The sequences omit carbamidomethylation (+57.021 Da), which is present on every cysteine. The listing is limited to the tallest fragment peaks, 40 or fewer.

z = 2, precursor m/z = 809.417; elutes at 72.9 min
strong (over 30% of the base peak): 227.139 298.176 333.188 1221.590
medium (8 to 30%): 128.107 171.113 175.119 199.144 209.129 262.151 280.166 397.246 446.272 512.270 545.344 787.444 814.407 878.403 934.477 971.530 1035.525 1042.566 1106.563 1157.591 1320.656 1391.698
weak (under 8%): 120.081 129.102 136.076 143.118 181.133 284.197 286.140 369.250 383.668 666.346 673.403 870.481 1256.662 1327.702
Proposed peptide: [+42.0106]-LAAVDATM[+15.9949]NQVLASR
Match confidence: very likely, 85%
Runners-up: something else (long shot, 15%)
PTMs: acetylation on the N-terminus and oxidation on M8
Intensity explained: 92%
Bond coverage: 13 of 14
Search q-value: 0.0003
From protein: Protein disulfide-isomerase A6 (Pdia6, Q3TML0)
Location: 222-236
Order not fixed by the main ion series: L1-A2
What each peak is: 298.176 [b3]; 227.139 [b2]; 1221.590 [y11]; 333.188 [y3]; 446.272 [y4]; 1157.591 [y11-CH4SO]; 199.144 [a2]; 209.129 [b2-H2O]; 1035.525 [y9]; 262.151 [y2]; 128.107 [a1]; 1106.563 [y10]; 787.444 [y7]; 512.270 [b5]; 1042.566 [y10-CH4SO]; 971.530 [y9-CH4SO]; 175.119 [y1]; 934.477 [y8]; 545.344 [y5]; 280.166 [b3-H2O]; 1320.656 [y12]; 397.246 [b4]; 1391.698 [y13]; 171.113 [internal AV]; 284.197 [internal VLA]; 1256.662 [y12-CH4SO]; 286.140 [internal AVD]; 1327.702 [y13-CH4SO]; 143.118 [internal AV-CO]; 673.403 [y6]; 369.250 [a4]; 870.481 [y8-CH4SO]; 666.346 [b7-H2O]

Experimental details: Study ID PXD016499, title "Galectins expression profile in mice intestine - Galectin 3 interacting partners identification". Source organism: Mus musculus. Sample details: strain: C57BL/6; material: jejunum enterocytes. The sample was digested using trypsin. Fragmentation | HCD.